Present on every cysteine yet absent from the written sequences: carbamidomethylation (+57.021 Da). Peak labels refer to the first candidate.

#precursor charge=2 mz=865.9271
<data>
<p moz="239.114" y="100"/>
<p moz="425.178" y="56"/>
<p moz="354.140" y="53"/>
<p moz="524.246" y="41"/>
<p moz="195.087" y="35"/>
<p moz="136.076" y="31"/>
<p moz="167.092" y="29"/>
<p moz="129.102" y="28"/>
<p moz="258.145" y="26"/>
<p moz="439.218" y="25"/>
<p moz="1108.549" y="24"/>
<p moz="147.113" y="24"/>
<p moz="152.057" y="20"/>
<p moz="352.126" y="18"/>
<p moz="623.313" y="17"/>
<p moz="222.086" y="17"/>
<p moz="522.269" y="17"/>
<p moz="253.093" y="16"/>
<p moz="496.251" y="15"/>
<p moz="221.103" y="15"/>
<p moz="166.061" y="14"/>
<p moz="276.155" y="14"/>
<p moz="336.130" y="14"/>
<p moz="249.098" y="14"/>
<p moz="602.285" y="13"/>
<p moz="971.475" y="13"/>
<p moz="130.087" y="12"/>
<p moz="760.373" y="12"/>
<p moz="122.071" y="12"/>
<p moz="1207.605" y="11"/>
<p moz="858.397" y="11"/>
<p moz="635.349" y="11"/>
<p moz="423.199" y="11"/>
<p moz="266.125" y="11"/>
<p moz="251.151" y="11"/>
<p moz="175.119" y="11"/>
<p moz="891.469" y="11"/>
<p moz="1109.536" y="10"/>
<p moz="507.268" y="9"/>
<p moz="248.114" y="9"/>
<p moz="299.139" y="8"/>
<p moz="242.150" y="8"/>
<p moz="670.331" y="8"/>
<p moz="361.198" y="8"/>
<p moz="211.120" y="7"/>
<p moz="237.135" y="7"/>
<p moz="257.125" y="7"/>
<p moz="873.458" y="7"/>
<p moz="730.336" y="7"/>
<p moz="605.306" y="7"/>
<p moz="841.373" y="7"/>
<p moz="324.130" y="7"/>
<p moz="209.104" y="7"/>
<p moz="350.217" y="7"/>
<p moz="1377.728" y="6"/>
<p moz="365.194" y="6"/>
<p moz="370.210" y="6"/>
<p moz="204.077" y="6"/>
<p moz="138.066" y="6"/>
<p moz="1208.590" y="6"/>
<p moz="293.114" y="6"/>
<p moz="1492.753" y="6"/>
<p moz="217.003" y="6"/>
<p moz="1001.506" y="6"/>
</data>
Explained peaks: y1-H2O at 129.102; y1-NH3 at 130.087; Imm-Y at 136.076; y1 at 147.113; a2 at 211.120; b2-H2O at 221.103; VH internal at 237.135; b2 at 239.114; LQ internal at 242.150; HL internal at 251.151; HD internal at 253.093; QQ internal at 257.125; y2-H2O at 258.145; y2 at 276.155; YE internal at 293.114; HDA internal at 324.130; b3-H2O at 336.130; VHL internal at 350.217; b3 at 354.140; LQQ internal at 370.210; HDAV internal at 423.199; b4 at 425.178; y3 at 439.218; a5 at 496.251; HLQQ internal at 507.268; b5 at 524.246; y4 at 602.285; b6-H2O at 605.306; b6 at 623.313; y5 at 730.336; b7 at 760.373; y6-NH3 at 841.373; y6 at 858.397; b8 at 873.458; y7 at 971.475; b9 at 1001.506; y8 at 1108.549; y9 at 1207.605; y12 at 1492.753
First choice: THDAVVHLQQYYEK (prob. 99%)
Modified residues: none
Molecular formula: C78H115N21O24
Calculated monoisotopic mass: 1729.8424 Da
Matched intensity: 70%
Bond coverage: 12 of 13
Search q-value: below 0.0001
Protein: Phosphate transporter (pitA, B4F021)
Protein's organism: Proteus mirabilis

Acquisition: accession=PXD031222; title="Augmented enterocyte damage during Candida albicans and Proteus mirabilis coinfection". The study covers Candida albicans and Proteus mirabilis HI4320. Sample details: strain: HI4320; medium: KBM cell culture medium; treatment: none (unconditioned medium); time: 5 h. The digestion used trypsin. Measurements were performed with Q Exactive HF as the instrument.